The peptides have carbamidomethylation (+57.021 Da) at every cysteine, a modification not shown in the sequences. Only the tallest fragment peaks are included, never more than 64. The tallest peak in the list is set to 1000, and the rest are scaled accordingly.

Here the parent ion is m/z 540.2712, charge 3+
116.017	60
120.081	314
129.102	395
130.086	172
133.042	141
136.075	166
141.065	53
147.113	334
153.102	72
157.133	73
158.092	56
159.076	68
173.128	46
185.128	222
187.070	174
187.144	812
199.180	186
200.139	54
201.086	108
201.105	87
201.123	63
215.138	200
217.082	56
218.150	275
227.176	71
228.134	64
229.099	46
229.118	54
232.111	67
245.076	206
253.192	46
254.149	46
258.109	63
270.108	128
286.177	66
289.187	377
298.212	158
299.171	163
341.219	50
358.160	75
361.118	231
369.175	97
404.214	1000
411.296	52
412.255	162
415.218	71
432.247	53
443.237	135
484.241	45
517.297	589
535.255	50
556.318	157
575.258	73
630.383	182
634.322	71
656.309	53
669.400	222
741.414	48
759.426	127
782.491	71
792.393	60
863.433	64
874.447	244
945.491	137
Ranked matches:
1. TIAECVADELIN[Deamidated]AAK, secure, 99%
Modifications: deamidation on N12
Formula: C68H115N17O26S
Mass error: -0.1 ppm
Matched intensity: 70%
Cleavages seen: 12 of 14
Measured neutral mass: 1617.792 Da
Marked peaks: 129.10 = y1-18, 130.09 = y1-17, 133.04 = imm(C(cam)), 147.11 = y1, 157.13 = IA-28 internal, 159.08 = AD-28 internal, 185.13 = IA internal, 187.07 = AD internal, 187.14 = a2, 199.18 = LI-28 internal, 200.14 = y2-18, 201.09 = AE internal, 201.12 = y2-17, 215.14 = b2, 217.08 = DE-28 internal, 218.15 = y2, 227.18 = LI internal, 229.12 = IN[Deamidated] internal, 245.08 = DE internal, 258.11 = N[Deamidated]AA internal, 286.18 = b3, 289.19 = y3, 358.16 = DEL internal, 361.12 = AEC internal, 404.21 = y4, 415.22 = b4, 517.30 = y5, 630.38 = y6, 656.31 = b6-18, 741.41 = y7-18, 759.43 = y7, 874.45 = y8, 945.49 = y9

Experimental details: The sample comes from Xenopus tropicalis. Conditions of this sample: material: whole embryo lysate, soluble fraction; genotype: mink1 crispant; treatment: Cas9 with mink1 sgRNA injection; time: stage 11.5. MS instrument: LTQ Orbitrap Elite.